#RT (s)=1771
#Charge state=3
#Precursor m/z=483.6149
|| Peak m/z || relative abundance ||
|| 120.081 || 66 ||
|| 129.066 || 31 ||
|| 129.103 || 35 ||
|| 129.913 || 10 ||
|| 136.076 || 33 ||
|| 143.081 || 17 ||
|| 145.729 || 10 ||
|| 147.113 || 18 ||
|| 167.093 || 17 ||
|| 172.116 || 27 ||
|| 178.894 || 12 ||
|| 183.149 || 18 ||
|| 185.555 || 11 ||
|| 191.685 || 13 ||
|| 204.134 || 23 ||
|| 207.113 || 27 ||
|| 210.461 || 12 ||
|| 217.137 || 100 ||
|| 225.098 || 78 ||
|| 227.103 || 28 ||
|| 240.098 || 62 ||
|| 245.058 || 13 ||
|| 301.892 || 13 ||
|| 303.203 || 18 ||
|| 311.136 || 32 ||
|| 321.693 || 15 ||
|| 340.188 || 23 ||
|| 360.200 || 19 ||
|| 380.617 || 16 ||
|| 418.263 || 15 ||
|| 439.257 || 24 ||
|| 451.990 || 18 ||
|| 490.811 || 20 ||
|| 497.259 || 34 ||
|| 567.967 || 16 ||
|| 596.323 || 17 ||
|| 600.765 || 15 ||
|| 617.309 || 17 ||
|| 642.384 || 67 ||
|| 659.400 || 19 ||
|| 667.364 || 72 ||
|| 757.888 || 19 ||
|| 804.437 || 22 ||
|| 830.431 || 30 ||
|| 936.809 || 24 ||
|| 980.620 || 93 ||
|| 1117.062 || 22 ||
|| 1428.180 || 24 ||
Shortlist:
- MLSHPLKPELVGK (99%)
Modifications: none; Precursor mass error: +0.5 ppm; Protein: Histidine kinase (THSYN_07935, A0A2K8U5M2); Location: 76-88; Measured neutral mass: 1447.823 Da
Identified fragments: 129.103 y1-H2O, 147.113 y1, 204.134 y2, 217.137 a2, 303.203 y3, 321.693 y6 2+, 340.188 b6 2+, 439.257 internal PELV, 490.811 y9 2+, 642.384 y6, 659.400 y12 2+, 980.620 y9

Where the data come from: The sample analysed here came from Candidatus Thiodictyon syntrophicum str. Cad16. Protein cleavage by trypsin. Fragmentation: HCD; instrument: Q Exactive.